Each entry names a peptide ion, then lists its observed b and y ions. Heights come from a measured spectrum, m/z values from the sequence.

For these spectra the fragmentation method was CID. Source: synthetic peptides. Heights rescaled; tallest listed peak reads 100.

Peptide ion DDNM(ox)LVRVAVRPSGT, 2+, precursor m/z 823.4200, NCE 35
1129.567|3 [b10+]
1030.499|2 [b9+]
786.447|5 [y8+]
765.906|50 [y14++]
763.891|7 [b14++]
735.380|3 [b13++]
708.393|100 [y13++]
704.292|4 [b6+]
687.378|6 [y7+]
643.338|12 [b11++]
616.341|2 [y6+]
605.224|2 [b5+]
577.854|2 [y11++]
517.273|3 [y5+]
361.172|3 [y4+]

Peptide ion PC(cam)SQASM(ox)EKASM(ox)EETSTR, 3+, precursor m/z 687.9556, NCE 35
1284.574|2 [y11+]
1035.423|4 [b9+]
1027.436|12 [y9+]
982.903|27 [y17++]
956.399|13 [y8+]
944.374|4 [b17++]
907.328|8 [b8+]
902.888|100 [y16++]
893.850|4 [b16++]
869.367|4 [y7+]
859.372|10 [y15++]
850.334|4 [b15++]
799.810|6 [b14++]
795.343|23 [y14++]
778.286|4 [b7+]
759.824|13 [y13++]
722.332|12 [y6+]
716.308|4 [y12++]
670.768|48 [b12++]
642.790|13 [y11++]
631.250|12 [b6+]
597.250|2 [b11++]
593.289|15 [y5+]
578.269|8 [y10++]
553.734|2 [b10++]
544.218|12 [b5+]
473.181|6 [b4+]
464.246|8 [y4+]
363.199|4 [y3+]
361.669|2 [y6++]
345.123|4 [b3+]
276.167|2 [y2+]
258.091|15 [b2+]

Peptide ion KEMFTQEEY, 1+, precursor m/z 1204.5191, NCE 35
1076.424|4 [y8+]
1023.445|100 [b8+]
947.382|7 [y7+]
894.403|45 [b7+]
816.341|4 [y6+]
765.360|21 [b6+]
669.273|3 [y5+]
637.301|18 [b5+]
568.225|2 [y4+]
536.254|10 [b4+]
389.185|2 [b3+]

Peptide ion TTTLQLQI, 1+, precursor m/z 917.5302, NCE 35
786.436|100 [b7+]
715.435|17 [y6+]
658.377|89 [b6+]
614.387|12 [y5+]
545.293|36 [b5+]
501.303|17 [y4+]
417.234|7 [b4+]
373.245|3 [y3+]
304.150|2 [b3+]

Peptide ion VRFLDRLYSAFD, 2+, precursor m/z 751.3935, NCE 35
1246.610|22 [y10+]
1150.637|2 [b9+]
1099.542|7 [y9+]
1063.605|1 [b8+]
986.458|5 [y8+]
900.541|3 [b7+]
871.431|82 [y7+]
787.457|4 [b6+]
715.330|26 [y6+]
701.859|18 [y11++]
684.875|97 [b11++]
631.356|100 [b5+]
623.809|5 [y10++]
611.341|30 [b10++]
602.246|8 [y5+]
575.822|6 [b9++]
550.275|7 [y9++]
532.306|9 [b8++]
516.329|9 [b4+]
450.774|4 [b7++]
439.182|2 [y4+]
436.219|1 [y7++]
403.245|5 [b3+]
394.232|7 [b6++]
281.113|4 [y2+]
256.177|7 [b2+]

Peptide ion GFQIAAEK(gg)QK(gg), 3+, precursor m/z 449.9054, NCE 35
831.432|1 [y5+]
760.395|2 [y4+]
717.357|2 [b7+]
631.352|4 [y3+]
588.314|4 [b6+]
572.309|100 [y8++]
544.280|6 [b9++]
517.277|6 [b5+]
508.280|53 [y7++]
480.251|6 [b8++]
416.220|18 [y5++]
389.214|6 [y2+]
380.701|6 [y4++]
333.156|14 [b3+]
316.180|4 [y3++]
261.156|10 [y1+]
205.097|13 [b2+]

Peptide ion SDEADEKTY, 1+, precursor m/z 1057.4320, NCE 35
876.358|100 [b8+]
855.373|31 [y7+]
775.310|20 [b7+]
726.330|7 [y6+]
655.293|3 [y5+]
647.216|28 [b6+]
540.266|11 [y4+]
518.173|6 [b5+]
411.224|7 [y3+]
403.146|2 [b4+]
332.109|1 [b3+]

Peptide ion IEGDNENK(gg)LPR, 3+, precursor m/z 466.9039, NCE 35
1014.449|1 [b8+]
772.311|2 [b7+]
741.437|2 [y5+]
643.310|45 [y10++]
627.394|5 [y4+]
578.789|100 [y9++]
550.278|6 [y8++]
529.225|2 [b5+]
507.728|3 [b8++]
492.765|8 [y7++]
435.743|1 [y6++]
415.182|2 [b4+]
385.256|14 [y3+]
371.222|4 [y5++]
314.200|2 [y4++]
272.172|21 [y2+]
243.134|21 [b2+]
175.119|2 [y1+]

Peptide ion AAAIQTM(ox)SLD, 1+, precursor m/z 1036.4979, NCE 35
965.461|2 [y9+]
903.460|100 [b9+]
894.424|17 [y8+]
823.387|16 [y7+]
790.376|23 [b8+]
710.303|22 [y6+]
703.344|20 [b7+]
582.244|16 [y5+]
556.309|7 [b6+]
455.261|2 [b5+]
327.203|2 [b4+]

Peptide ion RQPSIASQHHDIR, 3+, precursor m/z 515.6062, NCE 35
1005.522|1 [b9+]
868.464|3 [b8+]
685.850|3 [b12++]
677.348|3 [y5+]
653.373|2 [b6+]
629.308|100 [b11++]
582.336|2 [b5+]
571.794|2 [b10++]
540.289|4 [y4+]
503.265|6 [b9++]
482.241|2 [y8++]
403.230|2 [y3+]
339.178|2 [y5++]
288.203|34 [y2+]
270.648|1 [y4++]
175.119|2 [y1+]

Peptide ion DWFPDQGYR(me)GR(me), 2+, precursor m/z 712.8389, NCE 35
976.496|2 [y8+]
764.416|3 [y6+]
655.325|100 [y10++]
562.286|5 [y9++]
546.235|1 [b4+]
488.752|5 [y8++]
449.182|1 [b3+]
382.712|32 [y6++]
302.114|3 [b2+]
246.156|1 [y2+]